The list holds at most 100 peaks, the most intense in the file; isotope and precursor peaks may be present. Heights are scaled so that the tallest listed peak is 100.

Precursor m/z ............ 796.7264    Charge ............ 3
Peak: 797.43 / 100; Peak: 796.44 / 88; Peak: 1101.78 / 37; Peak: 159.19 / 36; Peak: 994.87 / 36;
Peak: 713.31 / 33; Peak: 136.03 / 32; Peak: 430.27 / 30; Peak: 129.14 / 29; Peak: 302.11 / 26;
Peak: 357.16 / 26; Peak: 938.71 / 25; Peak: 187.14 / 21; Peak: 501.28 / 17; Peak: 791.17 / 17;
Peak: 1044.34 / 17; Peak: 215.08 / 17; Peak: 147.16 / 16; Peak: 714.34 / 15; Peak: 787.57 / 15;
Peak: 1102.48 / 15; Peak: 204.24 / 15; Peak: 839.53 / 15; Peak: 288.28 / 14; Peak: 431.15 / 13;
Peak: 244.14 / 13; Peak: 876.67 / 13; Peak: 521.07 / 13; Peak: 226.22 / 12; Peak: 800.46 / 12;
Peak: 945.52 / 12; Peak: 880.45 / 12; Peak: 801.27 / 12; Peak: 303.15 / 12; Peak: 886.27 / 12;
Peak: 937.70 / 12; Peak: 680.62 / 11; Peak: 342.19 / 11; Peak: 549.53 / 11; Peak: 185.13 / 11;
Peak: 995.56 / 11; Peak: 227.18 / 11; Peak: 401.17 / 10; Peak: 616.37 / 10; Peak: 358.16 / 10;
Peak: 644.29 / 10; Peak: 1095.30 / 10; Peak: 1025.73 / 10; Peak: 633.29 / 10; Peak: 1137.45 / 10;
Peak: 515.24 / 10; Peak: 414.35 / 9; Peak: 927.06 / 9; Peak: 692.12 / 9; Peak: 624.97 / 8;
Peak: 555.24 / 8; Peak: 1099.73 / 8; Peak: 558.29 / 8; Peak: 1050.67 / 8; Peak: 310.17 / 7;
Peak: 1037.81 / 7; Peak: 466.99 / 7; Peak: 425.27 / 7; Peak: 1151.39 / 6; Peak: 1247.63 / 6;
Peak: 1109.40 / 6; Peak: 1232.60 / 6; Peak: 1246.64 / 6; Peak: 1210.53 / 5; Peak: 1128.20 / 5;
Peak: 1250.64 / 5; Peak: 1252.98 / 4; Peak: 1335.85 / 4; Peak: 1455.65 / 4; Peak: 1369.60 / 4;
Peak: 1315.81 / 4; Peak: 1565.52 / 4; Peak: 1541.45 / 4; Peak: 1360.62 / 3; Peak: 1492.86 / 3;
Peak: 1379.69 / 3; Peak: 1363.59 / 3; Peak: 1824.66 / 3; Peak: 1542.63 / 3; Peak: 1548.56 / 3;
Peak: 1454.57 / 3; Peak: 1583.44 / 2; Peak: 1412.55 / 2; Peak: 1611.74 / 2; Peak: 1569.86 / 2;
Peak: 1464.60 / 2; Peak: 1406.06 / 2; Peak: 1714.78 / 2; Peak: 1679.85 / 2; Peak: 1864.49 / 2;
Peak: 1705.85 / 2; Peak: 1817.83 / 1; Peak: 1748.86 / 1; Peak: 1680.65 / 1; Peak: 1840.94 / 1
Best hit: SVDVIDIDIADRSQVEHADYK
Conf.: 99%
Modified residues: none
Calculated mass: 2387.1605 Da
Mass error: -1.3 ppm
Backbone bonds with an ion: 11 of 20
Observed mass: 2387.157 Da
Residues whose order the peaks leave open: I5-D6, I7-A10, R12-E16, H17-A18
Annotation: {"147.16": "y1 +K", "310.17": "y2 +Y", "425.27": "y3 +D", "633.29": "y5 +HA", "1232.60": "y10", "880.45": "y15^2", "994.87": "y17^2 +ID", "1044.34": "y18^2 +V", "1101.78": "y19^2 +D", "1151.39": "y20^2 +V", "187.14": "b2 +SV", "302.11": "b3 +D", "401.17": "b4 +V", "521.07": "b10^2", "129.14": "y1-H2O", "616.37": "y5-NH3", "839.53": "b8-H2O", "159.19": "a2", "791.17": "precursor-H2O^3", "136.03": "imm Y"}

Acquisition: The origin of the sample is Xenopus laevis. The study asks why the histone variant H3.3, and in particular its serine 31, is required for Xenopus gastrulation. Biotinylated H3.3 N-terminal tail peptides (wild type, S31A, phospho-mimic S31D) were used as baits in pull-downs from interphase or mitotic Xenopus egg extracts to identify proteins attracted or repelled by the S31 change. Recorded for this sample: material: egg extract; extract: biotinylated H3.3 N-terminal tail peptide pull-down, streptavidin beads. Protein cleavage by trypsin. Acquired on Orbitrap Fusion with HCD. The fragment scans are low resolution (about ±0.5 m/z).